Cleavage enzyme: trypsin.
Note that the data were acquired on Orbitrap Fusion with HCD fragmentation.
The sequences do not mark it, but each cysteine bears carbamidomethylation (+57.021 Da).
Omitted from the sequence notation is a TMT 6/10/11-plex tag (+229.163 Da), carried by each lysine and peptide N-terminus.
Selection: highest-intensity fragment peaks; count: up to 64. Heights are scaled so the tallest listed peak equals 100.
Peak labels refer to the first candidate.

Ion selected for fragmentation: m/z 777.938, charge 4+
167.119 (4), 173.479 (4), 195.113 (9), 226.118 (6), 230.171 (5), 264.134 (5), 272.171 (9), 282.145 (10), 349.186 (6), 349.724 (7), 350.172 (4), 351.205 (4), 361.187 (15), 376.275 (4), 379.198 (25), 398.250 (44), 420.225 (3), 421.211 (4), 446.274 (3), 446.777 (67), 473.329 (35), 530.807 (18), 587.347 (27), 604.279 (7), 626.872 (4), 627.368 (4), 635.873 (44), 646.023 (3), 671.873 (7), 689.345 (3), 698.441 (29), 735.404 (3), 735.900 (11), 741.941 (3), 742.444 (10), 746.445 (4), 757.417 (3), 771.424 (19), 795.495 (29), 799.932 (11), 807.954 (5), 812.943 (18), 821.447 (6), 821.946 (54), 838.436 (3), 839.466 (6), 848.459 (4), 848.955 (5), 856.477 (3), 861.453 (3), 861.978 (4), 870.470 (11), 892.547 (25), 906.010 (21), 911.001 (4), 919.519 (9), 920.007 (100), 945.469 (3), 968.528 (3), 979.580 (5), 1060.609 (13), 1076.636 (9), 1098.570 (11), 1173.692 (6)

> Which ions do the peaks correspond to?
167.119,internal PP-CO
195.113,internal PP
226.118,internal PQ
230.171,cleaved tag
264.134,internal PPS-H2O
282.145,internal PPS
349.724,y4^2+
376.275,y1
379.198,internal PPPS
398.250,y5^2+
420.225,internal PPPQ
446.777,y6^2+
473.329,y2
530.807,b6^2+
587.347,y9^2+
604.279,b4
626.872,y10-H2O^2+
627.368,y10-H2O^2+ iso1
635.873,y10^2+
671.873,b9^2+
698.441,y4
735.900,b10^2+
771.424,b11^2+
795.495,y5
812.943,b12-H2O^2+
821.946,b12^2+
870.470,b13^2+
892.547,y6
911.001,b14-H2O^2+
920.007,b14^2+
968.528,b15^2+
979.580,y7
1060.609,b6
1076.636,y8
1173.692,y9

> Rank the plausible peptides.
DSGDVKPGQQATPVPPPSPPPQPK, very high, 99%

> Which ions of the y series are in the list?
y1, y2, y4, y5, y6, y7, y8, y9 and y10.

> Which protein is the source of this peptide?
Gliding motility related CaM kinase (CHLRE_16g665364v5, Q6V8K6), residues 42 to 65.